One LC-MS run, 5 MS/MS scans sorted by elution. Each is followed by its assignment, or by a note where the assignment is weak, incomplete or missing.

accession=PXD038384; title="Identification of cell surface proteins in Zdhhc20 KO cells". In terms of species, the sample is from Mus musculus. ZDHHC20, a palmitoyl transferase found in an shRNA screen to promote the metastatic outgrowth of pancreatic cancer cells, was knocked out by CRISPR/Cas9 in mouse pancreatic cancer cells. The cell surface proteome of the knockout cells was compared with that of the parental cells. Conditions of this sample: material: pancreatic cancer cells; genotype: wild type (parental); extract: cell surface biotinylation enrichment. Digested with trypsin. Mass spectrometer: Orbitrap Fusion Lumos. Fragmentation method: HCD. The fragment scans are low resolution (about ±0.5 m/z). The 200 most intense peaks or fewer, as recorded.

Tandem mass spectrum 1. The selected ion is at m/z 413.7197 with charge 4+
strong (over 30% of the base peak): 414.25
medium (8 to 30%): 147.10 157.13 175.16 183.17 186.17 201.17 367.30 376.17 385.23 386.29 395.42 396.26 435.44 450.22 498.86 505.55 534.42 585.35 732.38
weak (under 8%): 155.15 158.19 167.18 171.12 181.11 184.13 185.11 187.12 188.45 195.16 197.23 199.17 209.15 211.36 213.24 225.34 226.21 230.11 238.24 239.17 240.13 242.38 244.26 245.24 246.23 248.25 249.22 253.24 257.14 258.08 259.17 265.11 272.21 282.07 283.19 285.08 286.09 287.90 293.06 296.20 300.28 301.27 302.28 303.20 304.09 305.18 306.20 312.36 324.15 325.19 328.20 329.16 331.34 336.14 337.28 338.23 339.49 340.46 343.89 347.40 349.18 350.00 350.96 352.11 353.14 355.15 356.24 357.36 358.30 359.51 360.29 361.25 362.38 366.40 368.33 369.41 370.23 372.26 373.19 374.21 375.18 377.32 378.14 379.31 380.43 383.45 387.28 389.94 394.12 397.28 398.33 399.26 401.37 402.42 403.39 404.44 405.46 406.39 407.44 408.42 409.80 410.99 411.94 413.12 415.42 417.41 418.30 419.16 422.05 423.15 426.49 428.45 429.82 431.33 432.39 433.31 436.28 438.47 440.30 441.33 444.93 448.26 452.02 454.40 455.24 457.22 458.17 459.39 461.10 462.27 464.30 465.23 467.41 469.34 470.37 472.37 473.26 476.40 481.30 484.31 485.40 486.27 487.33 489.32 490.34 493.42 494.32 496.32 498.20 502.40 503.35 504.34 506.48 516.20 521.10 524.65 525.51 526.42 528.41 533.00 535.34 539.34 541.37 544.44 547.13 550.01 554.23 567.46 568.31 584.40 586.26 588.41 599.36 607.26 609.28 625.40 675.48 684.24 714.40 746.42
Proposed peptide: GVENGKPTHFTVHTK
Match confidence: near certain
Other contenders: none close
Mods: none; Molecular formula: C73H114N22O22; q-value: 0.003
Fragment ions:
  147.10 y1
  534.42 y9^2 or b10^2
  585.35 y5 or b6
  157.13 b2
  732.38 y6
  435.44 y7^2
  385.23 y3
  248.25 y2
  457.22 b5
  484.31 y4

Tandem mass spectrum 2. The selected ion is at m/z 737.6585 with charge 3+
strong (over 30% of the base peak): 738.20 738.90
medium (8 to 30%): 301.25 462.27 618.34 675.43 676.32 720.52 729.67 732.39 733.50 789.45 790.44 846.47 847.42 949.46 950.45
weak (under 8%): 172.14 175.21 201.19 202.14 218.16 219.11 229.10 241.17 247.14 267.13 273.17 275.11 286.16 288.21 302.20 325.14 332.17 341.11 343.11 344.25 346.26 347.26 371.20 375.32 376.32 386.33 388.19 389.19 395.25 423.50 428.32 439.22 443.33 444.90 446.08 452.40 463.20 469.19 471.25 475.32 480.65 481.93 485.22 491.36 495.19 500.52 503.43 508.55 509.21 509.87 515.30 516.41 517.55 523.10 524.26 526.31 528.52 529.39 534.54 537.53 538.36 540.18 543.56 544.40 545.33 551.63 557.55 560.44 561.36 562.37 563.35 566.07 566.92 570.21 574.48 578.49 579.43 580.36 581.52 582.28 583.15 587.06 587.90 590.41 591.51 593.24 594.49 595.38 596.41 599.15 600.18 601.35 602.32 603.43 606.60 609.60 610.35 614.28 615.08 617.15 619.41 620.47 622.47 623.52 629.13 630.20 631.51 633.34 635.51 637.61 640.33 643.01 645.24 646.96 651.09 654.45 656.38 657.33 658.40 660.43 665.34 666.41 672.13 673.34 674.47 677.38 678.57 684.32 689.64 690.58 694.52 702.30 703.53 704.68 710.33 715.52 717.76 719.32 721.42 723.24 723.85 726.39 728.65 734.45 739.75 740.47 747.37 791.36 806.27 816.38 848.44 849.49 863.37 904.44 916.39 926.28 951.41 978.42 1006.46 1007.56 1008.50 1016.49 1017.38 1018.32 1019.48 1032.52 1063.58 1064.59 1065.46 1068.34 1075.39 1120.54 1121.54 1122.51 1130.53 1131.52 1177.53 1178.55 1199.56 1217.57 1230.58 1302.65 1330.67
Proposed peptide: HYSSSR[Deamidated]SGGGGGGGGCGGGGGVSSLR
Match confidence: very likely
Other contenders: none close
Mods: citrullination on R6; Molecular formula: C85H135N33O35S
Fragment ions:
  846.47 y10
  732.39 y8
  462.27 y4
  789.45 y9
  618.34 y6
  733.50 y8 iso1
  675.43 y7
  949.46 y11
  301.25 b2
  1006.46 y12
  273.17 a2
  561.36 y5
  619.41 y6 iso1
  1063.58 y13
  1120.54 y14
  463.20 y4 iso1
  175.21 y1
  719.32 b6
  375.32 y3
  740.47 b18^2
  1177.53 y15
  388.19 b3
  806.27 b7
  288.21 y2
  863.37 b8

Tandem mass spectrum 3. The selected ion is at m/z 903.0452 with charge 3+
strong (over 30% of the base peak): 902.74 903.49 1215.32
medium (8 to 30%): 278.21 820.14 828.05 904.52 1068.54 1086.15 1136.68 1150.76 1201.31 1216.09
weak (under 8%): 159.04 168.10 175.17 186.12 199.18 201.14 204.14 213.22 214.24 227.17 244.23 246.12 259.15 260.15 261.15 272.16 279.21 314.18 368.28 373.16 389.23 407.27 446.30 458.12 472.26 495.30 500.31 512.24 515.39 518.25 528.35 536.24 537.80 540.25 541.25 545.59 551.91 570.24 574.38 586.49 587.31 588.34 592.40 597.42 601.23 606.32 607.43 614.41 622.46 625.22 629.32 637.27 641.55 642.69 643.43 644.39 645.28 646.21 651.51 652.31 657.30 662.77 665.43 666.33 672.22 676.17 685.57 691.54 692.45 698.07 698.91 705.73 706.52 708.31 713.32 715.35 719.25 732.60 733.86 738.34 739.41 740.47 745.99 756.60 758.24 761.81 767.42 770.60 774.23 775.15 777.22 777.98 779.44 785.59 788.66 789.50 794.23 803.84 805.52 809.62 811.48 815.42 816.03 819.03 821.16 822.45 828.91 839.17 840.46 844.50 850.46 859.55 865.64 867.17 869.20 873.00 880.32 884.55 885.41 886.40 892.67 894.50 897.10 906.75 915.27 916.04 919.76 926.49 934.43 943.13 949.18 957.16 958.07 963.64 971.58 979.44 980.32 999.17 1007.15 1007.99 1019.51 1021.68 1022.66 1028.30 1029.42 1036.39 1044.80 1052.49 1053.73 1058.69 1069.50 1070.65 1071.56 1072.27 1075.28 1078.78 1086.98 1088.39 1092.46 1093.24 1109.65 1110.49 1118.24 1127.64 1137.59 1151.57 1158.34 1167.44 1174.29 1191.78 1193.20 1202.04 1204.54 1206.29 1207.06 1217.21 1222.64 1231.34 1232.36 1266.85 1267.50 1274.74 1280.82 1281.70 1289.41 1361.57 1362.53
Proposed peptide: SASPEPMRPDGREEDEEEEEEMK via the M+1 peak
Match confidence: near certain
Other contenders: none close
Mods: none; Molecular formula: C107H168N30O48S2; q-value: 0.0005
Fragment ions:
  1215.32 b21^2
  828.05 b15^2
  1068.54 b10
  1150.76 b20^2
  820.14 y13^2
  278.21 y2
  1086.15 b19^2
  1280.82 b22^2
  1021.68 b18^2
  897.10 prec-H2O^3
  1118.24 y18^2
  1052.49 y8
  745.99 y18^3
  159.04 b2
  892.67 b16^2
  407.27 y3
  389.23 y3-H2O
  1231.34 y20^2
  204.14 y3^2
  260.15 y2-H2O
  536.24 y4
  246.12 b3
  1167.44 y9
  794.23 y6
  472.26 b5

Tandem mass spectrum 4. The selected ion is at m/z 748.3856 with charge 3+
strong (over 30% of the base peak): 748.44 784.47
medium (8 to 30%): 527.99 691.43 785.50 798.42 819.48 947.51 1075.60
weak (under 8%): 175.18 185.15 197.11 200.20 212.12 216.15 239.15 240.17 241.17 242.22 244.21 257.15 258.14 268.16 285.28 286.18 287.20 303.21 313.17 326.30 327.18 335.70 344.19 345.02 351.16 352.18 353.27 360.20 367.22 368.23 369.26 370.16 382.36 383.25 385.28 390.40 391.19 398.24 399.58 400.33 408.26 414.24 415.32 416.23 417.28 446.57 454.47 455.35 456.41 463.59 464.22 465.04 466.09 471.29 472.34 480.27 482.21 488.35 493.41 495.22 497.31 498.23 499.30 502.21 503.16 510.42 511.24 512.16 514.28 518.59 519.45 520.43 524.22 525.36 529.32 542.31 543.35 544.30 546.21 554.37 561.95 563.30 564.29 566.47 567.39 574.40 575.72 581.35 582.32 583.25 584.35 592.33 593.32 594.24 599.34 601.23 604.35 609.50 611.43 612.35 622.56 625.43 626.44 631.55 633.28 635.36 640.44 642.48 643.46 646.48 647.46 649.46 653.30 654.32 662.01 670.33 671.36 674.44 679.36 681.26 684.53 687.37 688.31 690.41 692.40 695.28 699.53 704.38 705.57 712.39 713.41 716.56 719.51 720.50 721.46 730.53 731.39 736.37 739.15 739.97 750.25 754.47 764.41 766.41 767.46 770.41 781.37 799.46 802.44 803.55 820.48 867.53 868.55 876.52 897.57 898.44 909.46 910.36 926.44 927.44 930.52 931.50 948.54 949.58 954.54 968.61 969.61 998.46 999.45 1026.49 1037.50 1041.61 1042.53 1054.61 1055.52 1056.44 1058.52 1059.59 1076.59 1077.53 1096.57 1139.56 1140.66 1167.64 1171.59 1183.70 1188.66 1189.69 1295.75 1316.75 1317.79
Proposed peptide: QREQQQQQLQQQQFLQR via the M+1 peak
Match confidence: near certain
Other contenders: none close
Mods: none; Molecular formula: C93H152N34O31; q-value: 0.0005
Fragment ions:
  1075.60 y8
  947.51 y7
  819.48 y6
  691.43 y5
  798.42 b6
  527.99 b8^2
  670.33 b5
  563.30 y4
  948.54 y7 iso1
  1076.59 y8 iso1
  175.18 y1
  1058.52 y8-NH3
  926.44 b7
  303.21 y2
  1188.66 y9
  542.31 b4
  416.23 y3
  1054.61 b8
  257.15 a2
  653.30 b5-NH3
  770.41 a6
  692.40 y5 iso1
  1189.69 y9 iso1
  820.48 y6 iso1
  671.36 b5 iso1
  799.46 b6 iso1
  1059.59 y8-NH3 iso1
  1055.52 b8 iso1
  1167.64 b9
  927.44 b7 iso1
  654.32 b5-NH3 iso1
  414.24 b3
  1295.75 b10
  543.35 b4 iso1
  417.28 y3 iso1
  1316.75 y10

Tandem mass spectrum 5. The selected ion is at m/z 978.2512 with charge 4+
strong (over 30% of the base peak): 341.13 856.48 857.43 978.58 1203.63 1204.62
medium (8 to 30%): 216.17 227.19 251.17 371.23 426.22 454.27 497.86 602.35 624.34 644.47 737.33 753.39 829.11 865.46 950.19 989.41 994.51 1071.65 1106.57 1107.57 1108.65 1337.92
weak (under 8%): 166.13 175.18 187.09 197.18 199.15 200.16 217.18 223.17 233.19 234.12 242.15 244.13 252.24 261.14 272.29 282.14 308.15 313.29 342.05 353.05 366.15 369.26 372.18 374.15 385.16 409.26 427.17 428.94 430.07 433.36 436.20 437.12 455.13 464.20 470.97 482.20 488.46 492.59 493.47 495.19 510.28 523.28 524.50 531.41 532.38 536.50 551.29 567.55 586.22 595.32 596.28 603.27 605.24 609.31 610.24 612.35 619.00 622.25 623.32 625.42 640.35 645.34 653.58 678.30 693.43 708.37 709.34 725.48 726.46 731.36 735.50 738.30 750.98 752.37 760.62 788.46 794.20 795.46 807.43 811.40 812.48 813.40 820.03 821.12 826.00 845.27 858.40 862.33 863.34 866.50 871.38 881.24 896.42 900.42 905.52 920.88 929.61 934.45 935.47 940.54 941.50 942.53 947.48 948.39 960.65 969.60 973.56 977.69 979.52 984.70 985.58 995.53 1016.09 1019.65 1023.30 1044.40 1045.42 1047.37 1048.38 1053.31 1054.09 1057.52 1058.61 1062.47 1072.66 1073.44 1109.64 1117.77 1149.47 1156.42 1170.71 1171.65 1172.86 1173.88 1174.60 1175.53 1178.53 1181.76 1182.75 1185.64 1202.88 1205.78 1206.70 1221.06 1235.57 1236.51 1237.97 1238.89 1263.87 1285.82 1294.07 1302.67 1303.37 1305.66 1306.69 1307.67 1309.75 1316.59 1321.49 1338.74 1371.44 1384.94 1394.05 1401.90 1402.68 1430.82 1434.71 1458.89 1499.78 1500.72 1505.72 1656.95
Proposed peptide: LHDEEIQELQ[Deamidated]AQIQEQHVQIDVDVSKPDLTAALR
Match confidence: toss-up
Other contenders: LHDEEIQELQAQIQEQHVQ[Deamidated]IDVDVSKPDLTAALR - long shot; LHDEEIQELQAQ[Deamidated]IQEQHVQIDVDVSKPDLTAALR - long shot; LHDEEIQELQAQIQ[Deamidated]EQHVQIDVDVSKPDLTAALR - long shot
Fragment ions (best match):
  856.48 y8
  341.13 y3-H2O
  857.43 y8 iso1
  251.17 b2
  1071.65 y10
  624.34 b5
  737.33 b6
  1337.92 y24^2
  865.46 b7
  989.41 y18^2
  644.47 y6
  994.51 b8
  497.86 b8^2
  995.53 b8 iso1
  1072.66 y10 iso1
  1170.71 y11
  645.34 y6 iso1
  531.41 y5
  495.19 b4
  866.50 b7 iso1
  366.15 b3
  1499.78 y14
  738.30 b6 iso1
  175.18 y1
  1171.65 y11 iso1
  984.70 y9
  625.42 b5 iso1
  223.17 a2
  1285.82 y12
  1500.72 y14 iso1